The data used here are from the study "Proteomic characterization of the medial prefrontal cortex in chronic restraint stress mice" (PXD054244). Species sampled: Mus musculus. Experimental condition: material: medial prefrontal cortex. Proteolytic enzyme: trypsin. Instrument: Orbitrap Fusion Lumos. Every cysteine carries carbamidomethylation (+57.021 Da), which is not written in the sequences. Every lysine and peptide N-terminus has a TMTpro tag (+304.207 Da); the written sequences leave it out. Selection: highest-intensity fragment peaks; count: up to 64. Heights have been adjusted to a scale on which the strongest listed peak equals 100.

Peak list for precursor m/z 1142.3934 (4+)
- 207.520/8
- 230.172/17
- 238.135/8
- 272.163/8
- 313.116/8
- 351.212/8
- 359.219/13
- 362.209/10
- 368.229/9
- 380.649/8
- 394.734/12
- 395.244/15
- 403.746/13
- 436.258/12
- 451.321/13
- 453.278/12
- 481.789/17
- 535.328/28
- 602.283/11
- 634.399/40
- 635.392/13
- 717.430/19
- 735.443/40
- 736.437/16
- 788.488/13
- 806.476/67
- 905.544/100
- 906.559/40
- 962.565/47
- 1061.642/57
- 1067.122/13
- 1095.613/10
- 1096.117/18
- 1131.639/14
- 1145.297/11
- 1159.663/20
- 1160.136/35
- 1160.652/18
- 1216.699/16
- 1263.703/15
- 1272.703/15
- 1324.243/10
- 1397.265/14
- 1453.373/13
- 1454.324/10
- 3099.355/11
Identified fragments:
905.54 b6
806.48 b5
1061.64 b8
962.57 b7
634.40 b3
735.44 b4
535.33 b2
1159.66 y13²⁺
717.43 b4-H2O
1096.12 y11²⁺ 13C
1272.70 y15²⁺
1263.70 y15-H2O²⁺
451.32 y1
1067.12 y10²⁺
436.26 b1
362.21 int IFT
1095.61 y11²⁺
272.16 int VTA
First choice: MVVTAVGVNSQTGIIFTLLGAGGEEEEKKDEK [strong, 90%]
Modified residues: only the fixed ones
Precursor error: +0.8 ppm
Bonds covered: 13 of 31
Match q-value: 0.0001
Protein's organism: Mus musculus
Order not shown by the fragments: N9-T17, G20-A21, G23-E31